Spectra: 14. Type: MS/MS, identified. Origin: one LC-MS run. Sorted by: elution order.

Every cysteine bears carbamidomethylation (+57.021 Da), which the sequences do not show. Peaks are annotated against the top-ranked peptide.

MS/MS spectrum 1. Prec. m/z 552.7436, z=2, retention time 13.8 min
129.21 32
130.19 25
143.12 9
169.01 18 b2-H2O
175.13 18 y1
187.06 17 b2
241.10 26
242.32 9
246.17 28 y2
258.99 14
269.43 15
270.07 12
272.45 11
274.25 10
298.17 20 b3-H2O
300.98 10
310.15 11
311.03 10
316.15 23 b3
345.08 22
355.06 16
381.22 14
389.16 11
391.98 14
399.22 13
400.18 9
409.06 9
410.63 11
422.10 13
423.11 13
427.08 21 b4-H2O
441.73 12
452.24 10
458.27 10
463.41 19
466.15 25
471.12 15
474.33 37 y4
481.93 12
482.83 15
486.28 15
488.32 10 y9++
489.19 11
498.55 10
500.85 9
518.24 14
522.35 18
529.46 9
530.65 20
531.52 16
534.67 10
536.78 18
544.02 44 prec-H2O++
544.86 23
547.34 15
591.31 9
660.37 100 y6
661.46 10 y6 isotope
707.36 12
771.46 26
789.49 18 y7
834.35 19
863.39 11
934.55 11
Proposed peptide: EGEEGEEVAR (prob. 99%)

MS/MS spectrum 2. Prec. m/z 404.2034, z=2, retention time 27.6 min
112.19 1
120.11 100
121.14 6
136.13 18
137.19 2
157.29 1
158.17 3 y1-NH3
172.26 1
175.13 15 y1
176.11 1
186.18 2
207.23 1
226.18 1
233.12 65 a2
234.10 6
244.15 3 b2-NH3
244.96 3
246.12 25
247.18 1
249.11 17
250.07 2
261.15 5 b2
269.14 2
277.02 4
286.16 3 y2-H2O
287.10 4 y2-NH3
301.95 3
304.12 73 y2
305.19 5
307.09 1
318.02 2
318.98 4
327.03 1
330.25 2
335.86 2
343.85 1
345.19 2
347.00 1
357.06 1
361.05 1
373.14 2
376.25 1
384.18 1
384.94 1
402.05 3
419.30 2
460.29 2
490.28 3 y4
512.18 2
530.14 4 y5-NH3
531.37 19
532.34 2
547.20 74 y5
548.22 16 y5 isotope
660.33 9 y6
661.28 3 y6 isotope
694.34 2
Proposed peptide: FLGADER (prob. 99%)

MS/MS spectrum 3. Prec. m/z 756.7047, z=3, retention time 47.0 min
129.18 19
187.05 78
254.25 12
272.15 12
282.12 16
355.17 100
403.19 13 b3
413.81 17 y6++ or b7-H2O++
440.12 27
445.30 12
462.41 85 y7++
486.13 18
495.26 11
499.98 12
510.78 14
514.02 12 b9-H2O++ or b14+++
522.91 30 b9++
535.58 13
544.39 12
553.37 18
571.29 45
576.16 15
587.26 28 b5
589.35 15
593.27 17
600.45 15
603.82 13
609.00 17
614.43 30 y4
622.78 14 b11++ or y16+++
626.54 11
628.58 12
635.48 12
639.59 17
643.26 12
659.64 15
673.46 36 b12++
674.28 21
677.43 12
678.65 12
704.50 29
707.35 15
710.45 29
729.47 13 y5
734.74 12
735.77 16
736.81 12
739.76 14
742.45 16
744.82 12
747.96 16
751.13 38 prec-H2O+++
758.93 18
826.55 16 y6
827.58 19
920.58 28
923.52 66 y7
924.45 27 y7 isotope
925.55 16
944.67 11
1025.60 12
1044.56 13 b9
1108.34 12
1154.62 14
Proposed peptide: MRDLAKEEAAETPPDYIYR (prob. 90%)

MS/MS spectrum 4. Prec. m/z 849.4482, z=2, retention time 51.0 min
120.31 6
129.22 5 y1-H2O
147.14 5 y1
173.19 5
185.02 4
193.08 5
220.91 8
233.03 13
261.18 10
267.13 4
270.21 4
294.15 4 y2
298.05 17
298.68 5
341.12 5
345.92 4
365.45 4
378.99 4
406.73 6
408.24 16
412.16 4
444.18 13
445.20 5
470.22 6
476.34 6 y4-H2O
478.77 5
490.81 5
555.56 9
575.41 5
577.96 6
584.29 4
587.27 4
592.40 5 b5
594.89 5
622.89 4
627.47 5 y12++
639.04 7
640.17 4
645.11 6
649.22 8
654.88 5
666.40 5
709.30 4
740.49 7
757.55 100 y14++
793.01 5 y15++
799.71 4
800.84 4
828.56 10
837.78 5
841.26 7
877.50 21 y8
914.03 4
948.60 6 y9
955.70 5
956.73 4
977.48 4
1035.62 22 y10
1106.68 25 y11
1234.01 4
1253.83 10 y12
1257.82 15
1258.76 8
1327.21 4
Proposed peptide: LAPYFASAPSKAEAFK (prob. 99%)

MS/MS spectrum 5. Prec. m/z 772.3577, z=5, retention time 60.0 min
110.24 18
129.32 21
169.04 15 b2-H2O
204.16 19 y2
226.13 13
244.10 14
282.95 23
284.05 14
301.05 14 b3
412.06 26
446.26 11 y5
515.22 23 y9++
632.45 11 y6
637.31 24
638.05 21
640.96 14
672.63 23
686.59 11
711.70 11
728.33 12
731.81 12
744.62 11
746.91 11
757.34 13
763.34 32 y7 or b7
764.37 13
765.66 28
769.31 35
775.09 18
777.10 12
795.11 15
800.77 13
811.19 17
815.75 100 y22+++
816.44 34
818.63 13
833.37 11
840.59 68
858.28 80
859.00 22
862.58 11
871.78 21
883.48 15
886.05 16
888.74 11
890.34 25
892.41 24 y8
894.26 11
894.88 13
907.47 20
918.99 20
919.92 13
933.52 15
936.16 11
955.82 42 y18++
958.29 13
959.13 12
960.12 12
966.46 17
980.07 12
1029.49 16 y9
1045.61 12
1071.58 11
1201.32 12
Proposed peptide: EGNEAVYRPTCHYAYHPANDAVLSLHEMWGNAGK (prob. 90%)

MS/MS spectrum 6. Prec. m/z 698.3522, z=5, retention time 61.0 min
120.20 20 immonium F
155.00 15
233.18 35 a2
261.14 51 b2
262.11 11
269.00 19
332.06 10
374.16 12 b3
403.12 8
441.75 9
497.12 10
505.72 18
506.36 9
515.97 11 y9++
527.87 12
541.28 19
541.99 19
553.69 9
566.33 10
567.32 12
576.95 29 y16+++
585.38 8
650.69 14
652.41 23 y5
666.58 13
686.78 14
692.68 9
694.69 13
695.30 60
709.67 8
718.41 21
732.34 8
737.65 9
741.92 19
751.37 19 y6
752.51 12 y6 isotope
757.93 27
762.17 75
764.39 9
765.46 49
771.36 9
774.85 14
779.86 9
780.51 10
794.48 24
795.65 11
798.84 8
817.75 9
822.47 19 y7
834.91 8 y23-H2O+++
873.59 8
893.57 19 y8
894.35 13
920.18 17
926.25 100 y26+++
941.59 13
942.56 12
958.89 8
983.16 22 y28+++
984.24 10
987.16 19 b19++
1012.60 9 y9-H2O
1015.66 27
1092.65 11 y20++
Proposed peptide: LFIAPGNPGTAQHGENRPDLAVSDHAAVVAFCR (prob. 99%)

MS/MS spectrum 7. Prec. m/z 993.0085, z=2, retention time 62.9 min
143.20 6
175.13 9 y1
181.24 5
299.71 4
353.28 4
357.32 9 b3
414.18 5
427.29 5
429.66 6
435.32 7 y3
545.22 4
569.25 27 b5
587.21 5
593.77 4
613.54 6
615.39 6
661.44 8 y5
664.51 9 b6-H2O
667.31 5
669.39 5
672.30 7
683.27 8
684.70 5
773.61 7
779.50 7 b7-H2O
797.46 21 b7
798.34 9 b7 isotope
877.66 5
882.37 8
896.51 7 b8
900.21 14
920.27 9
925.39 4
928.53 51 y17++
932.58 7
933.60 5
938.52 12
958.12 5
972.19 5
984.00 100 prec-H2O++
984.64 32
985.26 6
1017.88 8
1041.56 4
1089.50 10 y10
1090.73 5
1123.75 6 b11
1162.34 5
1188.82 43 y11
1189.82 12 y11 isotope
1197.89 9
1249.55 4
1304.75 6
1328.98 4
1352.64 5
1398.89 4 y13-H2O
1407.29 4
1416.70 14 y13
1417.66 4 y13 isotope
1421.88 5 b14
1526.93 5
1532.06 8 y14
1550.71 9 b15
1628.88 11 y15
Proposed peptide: EARPDIDVGVASNPEFLR (prob. 99%)

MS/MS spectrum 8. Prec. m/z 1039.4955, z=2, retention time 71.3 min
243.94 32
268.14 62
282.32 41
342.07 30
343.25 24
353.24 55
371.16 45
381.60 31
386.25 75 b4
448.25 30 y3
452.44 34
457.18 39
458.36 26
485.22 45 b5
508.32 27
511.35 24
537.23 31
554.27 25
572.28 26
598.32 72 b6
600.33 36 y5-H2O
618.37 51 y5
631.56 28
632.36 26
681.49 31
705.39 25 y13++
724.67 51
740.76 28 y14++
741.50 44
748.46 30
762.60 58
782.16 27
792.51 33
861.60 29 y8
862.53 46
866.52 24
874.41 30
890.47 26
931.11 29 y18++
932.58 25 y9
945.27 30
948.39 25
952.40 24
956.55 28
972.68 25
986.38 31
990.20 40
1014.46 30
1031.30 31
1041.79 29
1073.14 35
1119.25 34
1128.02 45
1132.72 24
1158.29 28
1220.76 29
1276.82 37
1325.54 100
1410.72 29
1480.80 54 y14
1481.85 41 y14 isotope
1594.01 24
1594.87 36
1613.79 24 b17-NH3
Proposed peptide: GCPAVIAAQDYAGADAVLCR (prob. 99%)

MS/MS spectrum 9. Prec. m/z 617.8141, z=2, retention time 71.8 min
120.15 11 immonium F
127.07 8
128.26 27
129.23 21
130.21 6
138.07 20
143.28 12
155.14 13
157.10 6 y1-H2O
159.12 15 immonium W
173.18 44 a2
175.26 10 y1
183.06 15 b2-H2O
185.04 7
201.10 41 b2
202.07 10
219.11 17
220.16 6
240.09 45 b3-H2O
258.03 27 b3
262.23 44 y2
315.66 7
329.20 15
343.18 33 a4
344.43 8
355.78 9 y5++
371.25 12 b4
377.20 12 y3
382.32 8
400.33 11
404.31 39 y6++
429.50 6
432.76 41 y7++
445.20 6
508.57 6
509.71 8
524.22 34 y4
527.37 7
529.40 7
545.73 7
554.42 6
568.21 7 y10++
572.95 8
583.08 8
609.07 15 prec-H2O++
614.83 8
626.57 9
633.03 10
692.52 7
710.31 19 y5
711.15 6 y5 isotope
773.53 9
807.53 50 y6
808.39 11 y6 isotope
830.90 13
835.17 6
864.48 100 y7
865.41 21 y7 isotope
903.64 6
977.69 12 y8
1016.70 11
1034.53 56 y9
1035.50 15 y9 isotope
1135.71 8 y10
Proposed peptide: VTGLGPWFDSR (prob. 99%)

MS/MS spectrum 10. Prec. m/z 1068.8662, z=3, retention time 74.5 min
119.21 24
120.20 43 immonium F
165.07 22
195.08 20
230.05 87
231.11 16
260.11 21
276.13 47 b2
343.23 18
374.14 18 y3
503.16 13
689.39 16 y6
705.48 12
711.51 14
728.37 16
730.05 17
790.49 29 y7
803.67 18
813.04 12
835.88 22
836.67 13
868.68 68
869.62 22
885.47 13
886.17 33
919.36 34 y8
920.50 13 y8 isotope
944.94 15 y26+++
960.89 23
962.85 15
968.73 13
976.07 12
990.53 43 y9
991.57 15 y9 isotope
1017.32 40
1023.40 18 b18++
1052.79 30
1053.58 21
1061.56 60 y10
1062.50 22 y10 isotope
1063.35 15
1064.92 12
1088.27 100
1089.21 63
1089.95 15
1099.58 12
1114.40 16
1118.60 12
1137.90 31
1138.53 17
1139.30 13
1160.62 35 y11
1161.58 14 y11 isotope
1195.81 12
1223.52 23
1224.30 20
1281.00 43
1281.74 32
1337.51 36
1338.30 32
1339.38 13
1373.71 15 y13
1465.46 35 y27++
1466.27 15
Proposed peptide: FQPSEQLQRPYAMVGVNVVAAETDAEAQR (prob. 90%)

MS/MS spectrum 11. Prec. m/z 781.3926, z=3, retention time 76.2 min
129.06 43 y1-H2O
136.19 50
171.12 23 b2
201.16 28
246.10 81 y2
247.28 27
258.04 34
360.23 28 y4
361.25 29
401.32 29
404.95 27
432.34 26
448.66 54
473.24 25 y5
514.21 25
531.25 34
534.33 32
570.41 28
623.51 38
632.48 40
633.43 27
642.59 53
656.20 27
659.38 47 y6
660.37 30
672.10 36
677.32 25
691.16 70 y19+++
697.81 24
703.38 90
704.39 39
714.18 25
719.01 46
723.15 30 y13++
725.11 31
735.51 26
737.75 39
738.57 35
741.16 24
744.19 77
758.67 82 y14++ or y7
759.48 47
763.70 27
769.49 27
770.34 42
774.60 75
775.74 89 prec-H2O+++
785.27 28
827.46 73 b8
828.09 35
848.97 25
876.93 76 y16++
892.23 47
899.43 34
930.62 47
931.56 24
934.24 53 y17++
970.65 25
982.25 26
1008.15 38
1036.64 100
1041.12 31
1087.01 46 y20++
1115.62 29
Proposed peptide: LGTGFDVHAFTEGDHVWLGGVK (prob. 99%)

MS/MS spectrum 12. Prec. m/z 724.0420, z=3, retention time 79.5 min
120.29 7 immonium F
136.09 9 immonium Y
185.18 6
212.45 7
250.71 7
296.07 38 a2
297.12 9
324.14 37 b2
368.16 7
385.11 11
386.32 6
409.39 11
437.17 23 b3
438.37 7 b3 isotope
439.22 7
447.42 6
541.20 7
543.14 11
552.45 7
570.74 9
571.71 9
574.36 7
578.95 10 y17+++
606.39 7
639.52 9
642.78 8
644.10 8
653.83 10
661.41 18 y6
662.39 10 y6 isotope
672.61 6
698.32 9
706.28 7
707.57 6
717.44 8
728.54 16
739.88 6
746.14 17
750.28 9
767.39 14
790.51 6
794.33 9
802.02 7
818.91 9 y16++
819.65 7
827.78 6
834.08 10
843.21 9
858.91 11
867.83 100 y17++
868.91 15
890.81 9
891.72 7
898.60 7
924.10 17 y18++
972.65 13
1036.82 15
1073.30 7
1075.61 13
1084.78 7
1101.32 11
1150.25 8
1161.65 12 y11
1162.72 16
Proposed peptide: CYIPFGTAVSIATKPFAGNR (prob. 90%)

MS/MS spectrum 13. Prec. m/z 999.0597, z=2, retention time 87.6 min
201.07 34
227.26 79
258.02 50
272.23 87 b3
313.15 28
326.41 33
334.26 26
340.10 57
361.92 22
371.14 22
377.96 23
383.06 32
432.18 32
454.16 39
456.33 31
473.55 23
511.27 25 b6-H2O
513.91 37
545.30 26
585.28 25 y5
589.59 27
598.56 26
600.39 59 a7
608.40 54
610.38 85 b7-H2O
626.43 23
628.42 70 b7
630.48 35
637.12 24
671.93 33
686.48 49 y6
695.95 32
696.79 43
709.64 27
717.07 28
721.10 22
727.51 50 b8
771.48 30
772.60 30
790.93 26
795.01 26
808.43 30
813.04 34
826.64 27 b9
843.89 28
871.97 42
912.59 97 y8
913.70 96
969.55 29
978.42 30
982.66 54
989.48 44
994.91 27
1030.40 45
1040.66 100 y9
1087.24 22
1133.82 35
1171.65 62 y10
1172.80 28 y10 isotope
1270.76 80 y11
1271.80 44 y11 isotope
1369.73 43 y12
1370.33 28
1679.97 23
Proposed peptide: TAVAEGVVVMQPETLALIR (prob. 90%)

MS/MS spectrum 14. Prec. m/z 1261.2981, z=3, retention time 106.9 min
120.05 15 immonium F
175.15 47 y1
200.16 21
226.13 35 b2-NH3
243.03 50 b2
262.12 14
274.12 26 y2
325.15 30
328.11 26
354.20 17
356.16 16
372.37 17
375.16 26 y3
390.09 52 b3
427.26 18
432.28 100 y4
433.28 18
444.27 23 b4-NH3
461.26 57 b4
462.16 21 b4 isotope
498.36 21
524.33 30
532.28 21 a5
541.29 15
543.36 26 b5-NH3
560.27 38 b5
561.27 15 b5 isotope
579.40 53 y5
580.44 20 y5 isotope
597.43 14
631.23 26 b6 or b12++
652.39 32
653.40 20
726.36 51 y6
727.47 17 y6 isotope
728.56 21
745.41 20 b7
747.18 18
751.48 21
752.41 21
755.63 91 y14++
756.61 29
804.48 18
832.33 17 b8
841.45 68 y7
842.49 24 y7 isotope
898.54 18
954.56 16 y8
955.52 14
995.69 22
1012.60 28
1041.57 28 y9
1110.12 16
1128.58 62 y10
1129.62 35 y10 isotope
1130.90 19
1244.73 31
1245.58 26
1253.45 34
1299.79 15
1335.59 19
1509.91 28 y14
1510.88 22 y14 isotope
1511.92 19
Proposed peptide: NQFAVANSNPAFPGVAAQQVFNPNGLSSLDFFGTVR (prob. 99%)

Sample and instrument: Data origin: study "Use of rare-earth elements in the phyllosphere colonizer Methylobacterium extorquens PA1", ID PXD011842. The sample material stems from Methylorubrum extorquens PA1. The study examines how rare-earth elements such as La3+ regulate methanol dehydrogenases and other proteins in the phyllosphere bacterium Methylobacterium extorquens PA1. Proteomes of bacteria recovered from Arabidopsis thaliana leaves (in planta) were compared with those of bacteria grown on plates, and La3+-regulated proteins were identified in defined media. The sample: strain: PA1; material: bacterial cells. Proteins were cut into peptides with trypsin. Instrument used: Orbitrap Fusion. Fragmentation used: HCD. Fragment tolerance: 0.5 m/z.